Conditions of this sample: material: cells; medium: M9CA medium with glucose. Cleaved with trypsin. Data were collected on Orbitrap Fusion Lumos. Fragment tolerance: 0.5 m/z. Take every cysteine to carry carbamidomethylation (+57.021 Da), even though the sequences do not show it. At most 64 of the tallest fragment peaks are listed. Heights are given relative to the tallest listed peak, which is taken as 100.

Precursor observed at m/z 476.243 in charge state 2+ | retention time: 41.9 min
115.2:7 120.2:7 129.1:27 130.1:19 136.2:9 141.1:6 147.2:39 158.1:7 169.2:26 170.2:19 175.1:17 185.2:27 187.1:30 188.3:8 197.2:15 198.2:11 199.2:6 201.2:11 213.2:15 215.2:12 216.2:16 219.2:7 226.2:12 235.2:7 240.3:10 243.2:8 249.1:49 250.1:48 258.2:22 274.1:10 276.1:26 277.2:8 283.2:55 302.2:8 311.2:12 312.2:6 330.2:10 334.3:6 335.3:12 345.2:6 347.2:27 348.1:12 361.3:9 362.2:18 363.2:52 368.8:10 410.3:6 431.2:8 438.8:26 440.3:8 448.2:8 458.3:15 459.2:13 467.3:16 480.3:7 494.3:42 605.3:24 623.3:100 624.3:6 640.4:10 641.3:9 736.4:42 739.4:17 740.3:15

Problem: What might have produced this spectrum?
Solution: GGTIEFAEK - 99%

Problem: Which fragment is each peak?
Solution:
115.2: b2
120.2: imm(F)
129.1: y1-H2O
147.2: y1
216.2: b3
258.2: y2-H2O
276.1: y2
311.2: b4-H2O
330.2: y3-NH3
347.2: y3
368.8: y6^2
410.3: y7-H2O^2
440.3: b5-H2O
458.3: b5
467.3: p-H2O^2
494.3: y4
605.3: b6
623.3: y5
624.3: y5 iso1
736.4: y6

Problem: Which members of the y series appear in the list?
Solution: y1, y2, y3, y4, y5 and y6.

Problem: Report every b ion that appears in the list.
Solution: b2, b3, b5 and b6.